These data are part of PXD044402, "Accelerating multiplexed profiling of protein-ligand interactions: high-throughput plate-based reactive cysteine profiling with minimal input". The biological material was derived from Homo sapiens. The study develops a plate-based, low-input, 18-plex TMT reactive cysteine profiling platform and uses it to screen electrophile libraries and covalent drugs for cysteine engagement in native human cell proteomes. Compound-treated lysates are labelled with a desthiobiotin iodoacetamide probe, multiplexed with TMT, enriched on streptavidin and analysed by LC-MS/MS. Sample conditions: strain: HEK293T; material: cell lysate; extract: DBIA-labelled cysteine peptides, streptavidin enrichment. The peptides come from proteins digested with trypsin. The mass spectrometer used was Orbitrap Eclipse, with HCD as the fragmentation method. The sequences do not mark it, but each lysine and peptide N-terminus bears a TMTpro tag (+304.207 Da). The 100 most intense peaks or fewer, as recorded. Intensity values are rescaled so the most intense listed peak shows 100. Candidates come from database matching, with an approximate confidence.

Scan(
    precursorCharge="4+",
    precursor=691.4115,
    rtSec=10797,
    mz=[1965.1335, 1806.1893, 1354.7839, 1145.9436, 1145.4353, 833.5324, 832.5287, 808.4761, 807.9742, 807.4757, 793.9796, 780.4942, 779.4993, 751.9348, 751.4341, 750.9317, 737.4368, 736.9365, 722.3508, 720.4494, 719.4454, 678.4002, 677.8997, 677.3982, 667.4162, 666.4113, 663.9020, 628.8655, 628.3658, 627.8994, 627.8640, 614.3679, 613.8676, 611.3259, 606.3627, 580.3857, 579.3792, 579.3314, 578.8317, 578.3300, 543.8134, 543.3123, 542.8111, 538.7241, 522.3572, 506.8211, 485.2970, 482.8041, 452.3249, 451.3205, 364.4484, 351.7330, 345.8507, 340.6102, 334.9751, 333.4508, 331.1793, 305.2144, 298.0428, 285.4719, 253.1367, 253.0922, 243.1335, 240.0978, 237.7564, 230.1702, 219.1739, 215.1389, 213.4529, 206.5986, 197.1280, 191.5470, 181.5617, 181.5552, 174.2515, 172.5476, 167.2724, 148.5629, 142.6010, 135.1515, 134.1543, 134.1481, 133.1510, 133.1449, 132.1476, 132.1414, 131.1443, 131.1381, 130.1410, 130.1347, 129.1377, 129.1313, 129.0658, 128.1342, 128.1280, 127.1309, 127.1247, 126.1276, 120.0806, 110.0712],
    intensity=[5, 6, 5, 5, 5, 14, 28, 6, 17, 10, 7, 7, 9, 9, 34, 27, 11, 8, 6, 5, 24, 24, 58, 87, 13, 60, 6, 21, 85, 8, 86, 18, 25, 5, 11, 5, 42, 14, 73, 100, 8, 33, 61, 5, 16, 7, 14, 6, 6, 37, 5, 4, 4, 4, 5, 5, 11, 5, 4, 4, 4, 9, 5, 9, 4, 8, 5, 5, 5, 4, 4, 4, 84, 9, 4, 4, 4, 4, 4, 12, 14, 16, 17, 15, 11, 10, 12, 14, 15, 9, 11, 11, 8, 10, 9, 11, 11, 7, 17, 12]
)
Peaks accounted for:
- 451.3205: y(1)
- 522.3572: y(2)
- 579.3792: y(3)
- 666.4113: y(4)
- 779.4993: y(5)
- 606.3627: b(3)
- 719.4454: b(4)
- 832.5287: b(5)
- 485.2970: b(6)++
- 542.8111: b(7)++
- 578.3300: b(8)++
- 627.8640: b(9)++
- 677.3982: b(10)++
- 750.9317: b(11)++
- 807.4757: b(12)++
- 129.0658: internal GA
- 215.1389: internal IE-CO
- 243.1335: internal IE
- 253.0922: internal HD
- 110.0712: H immonium
- 120.0806: F immonium
- 305.2144: cleaved tag
- 126.1276: reporter
- 127.1247: reporter
- 127.1309: reporter
- 128.1280: reporter
- 128.1342: reporter
- 129.1313: reporter
- 129.1377: reporter
- 130.1347: reporter
- 130.1410: reporter
- 131.1381: reporter
- 131.1443: reporter
- 132.1414: reporter
- 132.1476: reporter
- 133.1449: reporter
- 133.1510: reporter
- 134.1481: reporter
- 134.1543: reporter
- 135.1515: reporter
- 452.3249: y(1) M+1
- 543.3123: b(7)++ M+1
- 543.8134: b(7)++ M+2
- 578.8317: b(8)++ M+1
- 579.3314: b(8)++ M+2
- 580.3857: y(3) M+1
- 628.3658: b(9)++ M+1
- 628.8655: b(9)++ M+2
- 667.4162: y(4) M+1
- 677.8997: b(10)++ M+1
- 678.4002: b(10)++ M+2
- 720.4494: b(4) M+1
- 751.4341: b(11)++ M+1
- 751.9348: b(11)++ M+2
- 780.4942: y(5) M+1
- 807.9742: b(12)++ M+1
- 808.4761: b(12)++ M+2
- 833.5324: b(5) M+1
Candidate: MLGILHDAVVFLIEQLSGAK (very strong)
Mods: only the fixed ones
Chemical formula: C115[13C]14H214N26[15N]4O33S
Calculated monoisotopic mass: 2761.6061 Da
Precursor error: +3.9 ppm
Protein match: Histone-lysine N-methyltransferase 2A (KMT2A, Q03164)
Species: Homo sapiens
Precursor neutral mass: 2761.617 Da
Order taken from the database: M1-G3, I13-Q15